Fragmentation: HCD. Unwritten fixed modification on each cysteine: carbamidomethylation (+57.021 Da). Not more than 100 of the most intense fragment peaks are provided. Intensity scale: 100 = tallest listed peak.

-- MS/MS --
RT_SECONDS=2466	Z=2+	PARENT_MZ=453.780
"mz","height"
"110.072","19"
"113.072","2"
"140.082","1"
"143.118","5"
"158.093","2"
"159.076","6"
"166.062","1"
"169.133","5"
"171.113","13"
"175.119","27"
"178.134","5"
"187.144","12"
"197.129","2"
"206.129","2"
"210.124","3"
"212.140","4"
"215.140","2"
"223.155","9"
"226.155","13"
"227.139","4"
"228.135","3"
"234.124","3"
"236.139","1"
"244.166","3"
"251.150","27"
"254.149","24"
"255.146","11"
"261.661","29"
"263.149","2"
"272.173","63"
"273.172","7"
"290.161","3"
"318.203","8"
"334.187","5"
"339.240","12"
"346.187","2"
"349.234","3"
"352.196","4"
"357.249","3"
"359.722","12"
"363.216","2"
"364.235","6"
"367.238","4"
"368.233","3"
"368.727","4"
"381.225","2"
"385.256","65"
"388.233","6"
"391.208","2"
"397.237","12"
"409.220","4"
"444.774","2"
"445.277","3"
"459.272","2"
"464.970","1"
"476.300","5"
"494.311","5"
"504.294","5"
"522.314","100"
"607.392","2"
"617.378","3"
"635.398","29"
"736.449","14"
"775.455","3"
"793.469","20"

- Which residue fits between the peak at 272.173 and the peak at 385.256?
  The spacing comes out at 113.083. That corresponds to leucine or isoleucine (L/I), residue mass 113.084.

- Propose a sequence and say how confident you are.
  LGTLHLPR
Confidence: very strong

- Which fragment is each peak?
  110.07 immonium H, 143.12 a2, 158.09 y1-17, 159.08 internal-GT, 171.11 b2, 175.12 y1, 187.14 internal-TL-28, 197.13 internal-TL-18, 215.14 internal-TL, 223.16 internal-LH-28, 244.17 a3, 251.15 internal-LH, 254.15 b3-18, 255.15 y2-17, 261.66 y4^2, 272.17 y2, 334.19 internal-TLH-18, 352.20 internal-TLH, 359.72 y6-18^2, 364.24 internal-LHL, 367.24 b4-18, 368.23 y3-17, 368.73 y6^2, 385.26 y3, 388.23 y7-18^2, 397.24 y7^2, 409.22 internal-GTLH, 444.77 prec-18^2, 504.29 b5-18, 522.31 y4, 617.38 b6-18, 736.45 y6, 775.46 y7-18, 793.47 y7

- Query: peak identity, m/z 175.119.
  The peak at m/z 175.119 is assigned to y1, which represents the last residue (R), charge 1+.

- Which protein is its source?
  Negative elongation factor A (NELFA, Q9H3P2), residues 58 to 65.

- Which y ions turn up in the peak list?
  y1, y2, y3, y4, y6 and y7.

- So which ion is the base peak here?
  m/z 522.314 is assigned as y4, that is, the last 4 residues (HLPR), charge 1+.